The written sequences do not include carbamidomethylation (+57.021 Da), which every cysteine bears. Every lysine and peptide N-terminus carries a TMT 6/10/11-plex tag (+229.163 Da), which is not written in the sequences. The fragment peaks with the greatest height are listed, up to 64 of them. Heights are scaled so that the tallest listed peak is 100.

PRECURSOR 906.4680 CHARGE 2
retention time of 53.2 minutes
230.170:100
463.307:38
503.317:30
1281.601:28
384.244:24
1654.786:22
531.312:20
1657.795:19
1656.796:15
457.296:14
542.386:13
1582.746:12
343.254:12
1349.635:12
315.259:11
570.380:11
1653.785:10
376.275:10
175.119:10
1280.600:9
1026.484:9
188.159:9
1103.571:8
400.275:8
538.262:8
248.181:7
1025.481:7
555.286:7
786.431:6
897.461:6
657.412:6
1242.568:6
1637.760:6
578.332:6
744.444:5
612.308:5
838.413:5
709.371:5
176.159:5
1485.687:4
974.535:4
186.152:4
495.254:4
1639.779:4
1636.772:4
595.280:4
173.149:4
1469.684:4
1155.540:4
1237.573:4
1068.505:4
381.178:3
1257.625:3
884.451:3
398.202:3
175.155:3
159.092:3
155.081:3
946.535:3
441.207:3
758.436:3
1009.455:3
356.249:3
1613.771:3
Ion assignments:
230.170  whole tag
315.259  a1
343.254  b1
376.275  y1
400.275  b2
457.296  b3
463.307  y2
542.386  a4
570.380  b4
578.332  y3
657.412  b5
709.371  y4
744.444  b6
838.413  y5
897.461  p-H2O++
946.535  a8
974.535  b8
1068.505  y7
1103.571  b9
1155.540  y8
1242.568  y9
1349.635  b11
1469.684  y12
Possible peptides:
#1 LGGISSTEEMDSK (confidence 90%)
Modifications: only the fixed ones
Calculated monoisotopic mass: 1810.9388 Da
Precursor mass error: -9.6 ppm
Backbone bonds with an ion: 11 of 12
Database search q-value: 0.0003
Taxon: Mus musculus

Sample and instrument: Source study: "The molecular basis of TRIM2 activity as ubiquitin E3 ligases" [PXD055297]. Organisms in this study: Homo sapiens and Mus musculus. The sample: method: TMT isobaric labelling, high pH reversed-phase fractionation, nanoLC-MS/MS DDA; fraction: fraction 11. Digestion protease: trypsin. The fragments were produced by HCD.